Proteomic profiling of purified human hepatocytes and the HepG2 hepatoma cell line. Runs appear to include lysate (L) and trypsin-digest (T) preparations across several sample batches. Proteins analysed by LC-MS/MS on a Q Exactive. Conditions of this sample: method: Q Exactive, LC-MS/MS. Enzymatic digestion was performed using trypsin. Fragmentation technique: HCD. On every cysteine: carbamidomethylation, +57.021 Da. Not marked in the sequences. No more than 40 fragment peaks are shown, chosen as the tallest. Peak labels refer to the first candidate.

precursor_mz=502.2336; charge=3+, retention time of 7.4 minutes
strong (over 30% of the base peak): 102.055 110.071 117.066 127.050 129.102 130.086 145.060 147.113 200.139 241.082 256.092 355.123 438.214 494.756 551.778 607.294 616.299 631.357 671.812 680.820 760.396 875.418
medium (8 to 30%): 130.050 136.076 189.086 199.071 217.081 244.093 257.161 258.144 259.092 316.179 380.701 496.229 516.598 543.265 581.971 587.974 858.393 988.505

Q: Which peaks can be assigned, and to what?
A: [(102.06, "imm E"), (117.07, "a2"), (127.05, "b2-18"), (129.10, "y1-18"), (130.09, "y1-17"), (145.06, "b2"), (147.11, "y1"), (189.09, "int(SE-28)"), (199.07, "int(SE-18)"), (217.08, "int(SE)"), (241.08, "int(EE-18)"), (244.09, "int(EN)"), (256.09, "b3-18"), (257.16, "y2-18"), (258.14, "y2-17"), (259.09, "int(EE)"), (316.18, "y5(2+)"), (380.70, "y6(2+)"), (438.21, "y7(2+)"), (494.76, "y8(2+)"), (496.23, "prec-18(3+)"), (543.27, "y9-17(2+)"), (551.78, "y9(2+)"), (607.29, "y10-18(2+)"), (616.30, "y10(2+)"), (631.36, "y5"), (671.81, "y11-18(2+)"), (680.82, "y11(2+)"), (760.40, "y6"), (858.39, "y7-17"), (875.42, "y7"), (988.51, "y8")]

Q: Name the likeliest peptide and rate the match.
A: GSEENLDEAREQK (0.99)

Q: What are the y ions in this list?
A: y1, y5, y6, y7, y8, y9, y10 and y11.

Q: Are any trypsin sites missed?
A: Number missed: 1, directly after R10.